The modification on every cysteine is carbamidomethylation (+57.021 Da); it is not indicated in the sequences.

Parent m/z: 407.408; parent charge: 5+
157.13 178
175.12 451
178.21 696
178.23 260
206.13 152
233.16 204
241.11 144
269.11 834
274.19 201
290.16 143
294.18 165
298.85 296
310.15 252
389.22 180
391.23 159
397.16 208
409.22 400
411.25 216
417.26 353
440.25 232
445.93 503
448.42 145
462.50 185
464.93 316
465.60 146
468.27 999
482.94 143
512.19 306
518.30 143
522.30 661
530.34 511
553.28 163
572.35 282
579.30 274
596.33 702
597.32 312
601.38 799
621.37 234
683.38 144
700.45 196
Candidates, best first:
* MHQDEGLRDLK[+114.0429]QGHVR, probability 99%
Mods: a diglycine remnant of ubiquitin on K11 | Explained intensity: 42% | Backbone bonds with an ion: 10 of 15 | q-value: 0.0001 | From protein: Angiomotin (AMOT, Q4VCS5) | Organism: Homo sapiens | Order not shown by the fragments: M1-H2, L7-K11
Peak identities: 468.27 (y4), 269.11 (b2), 596.33 (y5), 445.93 (y10 3+), 175.12 (y1), 464.93 (y11 3+), 512.19 (b4), 579.30 (y5-NH3), 411.25 (y3), 397.16 (b3), 274.19 (y2), 206.13 (y3 2+), 241.11 (a2), 290.16 (y5-NH3 2+)

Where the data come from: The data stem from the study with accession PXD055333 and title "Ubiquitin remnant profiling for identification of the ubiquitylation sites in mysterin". Sample origin: Homo sapiens. The sample: strain: HEK293T; material: cells; extract: K-ε-GG ubiquitin remnant peptide enrichment. Proteolytic enzyme: trypsin. How were the spectra acquired? On Orbitrap Fusion Lumos, using HCD.